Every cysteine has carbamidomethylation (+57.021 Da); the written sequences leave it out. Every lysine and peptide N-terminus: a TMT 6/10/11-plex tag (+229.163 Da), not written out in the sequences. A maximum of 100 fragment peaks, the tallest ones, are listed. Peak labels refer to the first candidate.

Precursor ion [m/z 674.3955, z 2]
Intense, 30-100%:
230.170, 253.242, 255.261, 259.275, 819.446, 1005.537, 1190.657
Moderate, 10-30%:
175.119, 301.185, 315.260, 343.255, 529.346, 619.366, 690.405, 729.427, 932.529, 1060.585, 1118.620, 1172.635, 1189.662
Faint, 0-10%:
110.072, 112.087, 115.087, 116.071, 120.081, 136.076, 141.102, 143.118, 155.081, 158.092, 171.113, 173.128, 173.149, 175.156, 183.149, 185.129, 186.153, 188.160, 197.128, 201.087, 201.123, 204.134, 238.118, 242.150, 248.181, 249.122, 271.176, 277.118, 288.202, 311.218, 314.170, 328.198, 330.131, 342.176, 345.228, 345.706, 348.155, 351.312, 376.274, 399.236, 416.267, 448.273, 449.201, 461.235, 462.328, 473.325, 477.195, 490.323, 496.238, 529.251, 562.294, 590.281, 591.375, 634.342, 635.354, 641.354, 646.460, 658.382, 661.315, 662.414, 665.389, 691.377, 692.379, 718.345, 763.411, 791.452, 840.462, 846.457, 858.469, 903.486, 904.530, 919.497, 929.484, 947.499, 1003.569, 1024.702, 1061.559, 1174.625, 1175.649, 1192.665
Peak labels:
- Imm-R-NH3, 112.087
- Imm-F, 120.081
- y(1)-NH3, 158.092
- y(1), 175.119
- intact tag, 230.170
- internal IAG, 242.150
- y(2)-NH3, 271.176
- y(2), 288.202
- internal AQ[+0.9840]I, 314.170
- a(1), 315.260
- y(3)-NH3, 328.198
- internal EAQ[+0.9840], 330.131
- b(1), 343.255
- y(3), 345.228
- internal FEA, 348.155
- y(4)-NH3, 399.236
- y(4), 416.267
- a(2), 462.328
- internal FEAQ[+0.9840], 477.195
- b(2), 490.323
- y(5), 529.346
- a(3), 591.375
- b(3), 619.366
- y(6), 658.382
- p-H2O++, 665.389
- b(4), 690.405
- y(7), 729.427
- a(5), 791.452
- b(5), 819.446
- y(8)-H2O, 840.462
- y(8), 858.469
- a(6), 904.530
- b(6), 932.529
- b(7), 1003.569
- y(9), 1005.537
- b(8), 1060.585
Possible identities:
* IFEAQ[+0.9840]IAGLR (high)
PTMs: deamidation on Q5; Elemental formula: C59[13C]4H103N14[15N]O17; Theoretical neutral mass: 1346.7761 Da; Share of listed intensity explained: 50%; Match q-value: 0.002; Protein match: Keratin, type II cytoskeletal 7 (Krt7, Q9DCV7); Residues the ladder does not order: none

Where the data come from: The sample under study is from Mus musculus. Experimental condition: material: small intestinal organoids. Protein digestion was performed with trypsin. Acquisition instrument: Orbitrap Exploris 480.